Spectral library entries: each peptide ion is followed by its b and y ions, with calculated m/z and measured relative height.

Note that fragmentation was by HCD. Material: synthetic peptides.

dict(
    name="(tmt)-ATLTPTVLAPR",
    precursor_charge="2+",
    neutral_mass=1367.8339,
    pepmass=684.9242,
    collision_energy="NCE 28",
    ions={175.119: (12, "y1"), 272.172: (29, "y2"), 301.207: (93, "b1"), 402.255: (42, "b2"), 515.339: (62, "b3"), 616.387: (93, "b4"), 753.462: (97, "y7"), 814.487: (13, "b6"), 854.509: (58, "y8"), 913.556: (30, "b7"), 967.594: (37, "y9"), 1026.640: (34, "b8"), 1068.641: (100, "y10"), 1097.677: (70, "b9")}
)

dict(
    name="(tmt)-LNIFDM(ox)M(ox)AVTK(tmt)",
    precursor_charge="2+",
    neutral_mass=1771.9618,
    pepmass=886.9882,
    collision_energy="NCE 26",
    ions={343.254: (40, "b1"), 376.276: (40, "y1"), 457.297: (20, "b2"), 477.323: (40, "y2"), 570.381: (40, "b3"), 717.450: (20, "b4"), 832.477: (100, "b5"), 941.500: (40, "y6")}
)

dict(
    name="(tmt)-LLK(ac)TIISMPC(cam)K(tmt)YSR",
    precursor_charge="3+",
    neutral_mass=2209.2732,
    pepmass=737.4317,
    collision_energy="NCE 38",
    ions={175.119: (47, "y1"), 313.726: (22, "b3^2"), 343.254: (98, "b1"), 364.249: (43, "b4^2"), 425.214: (9, "y3"), 456.338: (49, "b2"), 520.281: (66, "y6^2"), 585.802: (14, "y7^2"), 626.444: (62, "b3"), 629.318: (45, "y8^2"), 685.860: (28, "y9^2"), 727.492: (99, "b4"), 792.926: (29, "y11^2"), 840.576: (62, "b5"), 877.978: (29, "y12^2"), 934.520: (43, "y13^2"), 953.660: (31, "b6"), 1018.588: (15, "b13^2"), 1039.556: (100, "y6"), 1170.596: (18, "y7"), 1257.628: (56, "y8"), 1370.712: (17, "y9")}
)

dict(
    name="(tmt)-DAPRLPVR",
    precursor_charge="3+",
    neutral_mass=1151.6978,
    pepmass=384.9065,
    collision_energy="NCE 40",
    ions={175.119: (100, "y1"), 186.124: (8, "y3^2"), 274.187: (13, "y2"), 335.198: (79, "b4^2"), 345.197: (87, "b1"), 369.243: (8, "y6^2"), 371.240: (66, "y3"), 391.740: (11, "b5^2"), 404.761: (32, "y7^2"), 416.234: (87, "b2"), 484.324: (29, "y4"), 489.800: (2, "b7^2"), 513.287: (6, "b3")}
)

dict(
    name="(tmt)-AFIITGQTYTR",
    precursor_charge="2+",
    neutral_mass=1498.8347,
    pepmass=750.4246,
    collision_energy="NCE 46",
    ions={175.119: (48, "y1"), 276.167: (8, "y2"), 301.207: (88, "b1"), 439.230: (9, "y3"), 448.276: (100, "b2"), 540.278: (4, "y4"), 561.360: (78, "b3"), 668.336: (2, "y5"), 674.444: (28, "b4"), 725.358: (6, "y6"), 775.492: (8, "b5"), 826.405: (5, "y7"), 832.513: (5, "b6"), 939.489: (5, "y8"), 960.572: (2, "b7"), 1052.573: (3, "y9"), 1199.642: (2, "y10")}
)

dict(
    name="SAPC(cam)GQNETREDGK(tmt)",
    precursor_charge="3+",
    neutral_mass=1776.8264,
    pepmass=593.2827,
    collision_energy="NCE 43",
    ions={159.076: (13, "b2"), 376.276: (6, "y1"), 417.238: (4, "y5^2"), 433.297: (54, "y2"), 467.761: (32, "y6^2"), 532.283: (5, "y7^2"), 548.324: (13, "y3"), 589.304: (17, "y8^2"), 653.333: (10, "y9^2"), 677.367: (16, "y4"), 681.844: (90, "y10^2"), 761.859: (100, "y11^2"), 810.386: (20, "y12^2")}
)

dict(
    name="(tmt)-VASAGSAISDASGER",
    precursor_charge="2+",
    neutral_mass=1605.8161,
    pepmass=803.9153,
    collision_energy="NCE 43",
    ions={175.119: (85, "y1"), 304.162: (6, "y2"), 329.239: (53, "b1"), 361.183: (6, "y3"), 400.276: (32, "b2"), 448.215: (8, "y4"), 487.308: (23, "b3"), 519.252: (100, "y5"), 558.345: (9, "b4"), 615.366: (16, "b5"), 634.279: (6, "y6"), 702.398: (26, "b6"), 721.311: (7, "y7"), 773.435: (30, "b7"), 886.520: (7, "b8"), 905.432: (5, "y9"), 1049.486: (5, "y11"), 1088.578: (10, "b10"), 1120.523: (5, "y12"), 1207.555: (9, "y13"), 1278.592: (13, "y14")}
)

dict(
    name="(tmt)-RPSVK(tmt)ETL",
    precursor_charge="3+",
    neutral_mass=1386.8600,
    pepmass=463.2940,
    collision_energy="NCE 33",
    ions={132.102: (68, "y1"), 193.639: (64, "b1^2"), 233.150: (100, "y2"), 242.166: (9, "b2^2"), 285.682: (18, "b3^2"), 335.216: (14, "b4^2"), 501.805: (27, "y7^2"), 513.845: (14, "b5^2"), 570.356: (100, "b3"), 578.366: (23, "b6^2"), 628.890: (9, "b7^2"), 669.424: (9, "b4"), 719.450: (45, "y4"), 818.518: (9, "y5"), 1002.603: (18, "y7")}
)

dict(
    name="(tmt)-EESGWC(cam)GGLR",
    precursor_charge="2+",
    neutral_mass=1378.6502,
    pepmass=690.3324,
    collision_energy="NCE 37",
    ions={175.119: (100, "y1"), 288.203: (7, "y2"), 345.224: (4, "y3"), 359.213: (50, "b1"), 402.246: (21, "y4"), 488.255: (42, "b2"), 562.277: (14, "y5"), 575.287: (23, "b3"), 632.309: (60, "b4"), 748.356: (10, "y6"), 805.377: (26, "y7"), 818.388: (50, "b5"), 892.409: (60, "y8"), 978.419: (26, "b6"), 1021.452: (60, "y9"), 1035.440: (17, "b7"), 1092.462: (63, "b8")}
)

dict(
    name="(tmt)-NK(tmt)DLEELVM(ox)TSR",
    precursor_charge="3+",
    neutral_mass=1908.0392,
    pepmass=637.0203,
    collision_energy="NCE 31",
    ions={175.119: (15, "y1"), 262.151: (5, "y2"), 344.213: (2, "b1"), 351.239: (5, "b2^2"), 363.199: (2, "y3"), 408.753: (100, "b3^2"), 465.295: (12, "b4^2"), 529.816: (20, "b5^2"), 594.337: (32, "b6^2"), 650.879: (24, "b7^2"), 700.414: (20, "b8^2"), 722.387: (2, "y6"), 773.931: (5, "b9^2"), 851.429: (2, "y7"), 867.971: (5, "b11^2"), 1093.556: (10, "y9")}
)

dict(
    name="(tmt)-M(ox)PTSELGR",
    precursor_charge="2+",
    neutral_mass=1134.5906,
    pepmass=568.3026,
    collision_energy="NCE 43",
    ions={175.119: (100, "y1"), 232.140: (22, "y2"), 345.224: (78, "y3"), 377.206: (19, "b1"), 380.203: (2, "y7^2"), 474.267: (14, "y4"), 561.299: (48, "y5"), 575.306: (2, "b3"), 662.347: (16, "y6"), 759.400: (95, "y7"), 791.381: (5, "b5")}
)

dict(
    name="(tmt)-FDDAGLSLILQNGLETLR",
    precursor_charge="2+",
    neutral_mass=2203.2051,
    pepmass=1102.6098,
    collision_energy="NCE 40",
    ions={175.119: (41, "y1"), 288.203: (7, "y2"), 377.239: (25, "b1"), 389.251: (22, "y3"), 492.266: (47, "b2"), 518.293: (4, "y4"), 607.292: (100, "b3"), 678.330: (21, "b4"), 688.399: (9, "y6"), 735.351: (44, "b5"), 802.442: (12, "y7"), 848.435: (23, "b6"), 930.500: (13, "y8"), 935.467: (32, "b7"), 1043.584: (19, "y9"), 1048.551: (28, "b8"), 1156.668: (10, "y10"), 1161.635: (25, "b9"), 1269.753: (9, "y11"), 1274.719: (9, "b10"), 1356.785: (19, "y12"), 1469.869: (6, "y13"), 1526.890: (14, "y14"), 1597.927: (40, "y15"), 1712.954: (14, "y16")}
)

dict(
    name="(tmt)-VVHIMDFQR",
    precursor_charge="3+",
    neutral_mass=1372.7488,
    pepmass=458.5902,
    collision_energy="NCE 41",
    ions={175.119: (25, "y1"), 283.187: (10, "b3^2"), 303.178: (4, "y2"), 329.239: (70, "b1"), 428.307: (100, "b2"), 450.246: (32, "y3"), 462.762: (1, "b6^2"), 565.273: (12, "y4"), 565.366: (26, "b3"), 696.313: (24, "y5"), 809.397: (7, "y6")}
)